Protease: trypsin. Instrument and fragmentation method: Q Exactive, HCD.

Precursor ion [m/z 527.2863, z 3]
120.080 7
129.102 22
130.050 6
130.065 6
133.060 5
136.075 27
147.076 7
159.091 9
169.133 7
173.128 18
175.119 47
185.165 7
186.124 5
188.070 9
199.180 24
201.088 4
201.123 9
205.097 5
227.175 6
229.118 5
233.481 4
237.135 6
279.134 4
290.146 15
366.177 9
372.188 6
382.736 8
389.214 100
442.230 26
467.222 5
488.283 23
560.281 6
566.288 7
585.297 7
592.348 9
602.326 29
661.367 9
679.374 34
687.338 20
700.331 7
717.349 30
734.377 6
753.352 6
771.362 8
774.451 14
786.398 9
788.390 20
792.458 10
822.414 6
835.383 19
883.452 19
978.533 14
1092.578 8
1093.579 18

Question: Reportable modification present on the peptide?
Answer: None.

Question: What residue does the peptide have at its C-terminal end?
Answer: Arginine, symbol R.

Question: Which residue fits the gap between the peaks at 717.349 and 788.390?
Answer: For a gap of 71.041, the match is alanine (A), with residue mass 71.037.

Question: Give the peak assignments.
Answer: 173.128 internal SI-CO, 175.119 y1, 199.180 a2, 201.123 internal SI, 227.175 b2, 237.135 internal VH, 290.146 y2, 366.177 internal VHE, 372.188 y3-NH3, 389.214 y3, 442.230 y8-H2O^2, 467.222 internal HESI, 488.283 y4, 585.297 y5-NH3, 592.348 b5, 602.326 y5, 661.367 b6-H2O, 679.374 b6, 700.331 y6-NH3, 717.349 y6, 771.362 y7-NH3, 774.451 b7-H2O, 788.390 y7, 792.458 b7, 883.452 y8-H2O, 978.533 b9, 1092.578 b10

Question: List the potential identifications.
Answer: LIVHESIADNVVDR
ID confidence: 0.99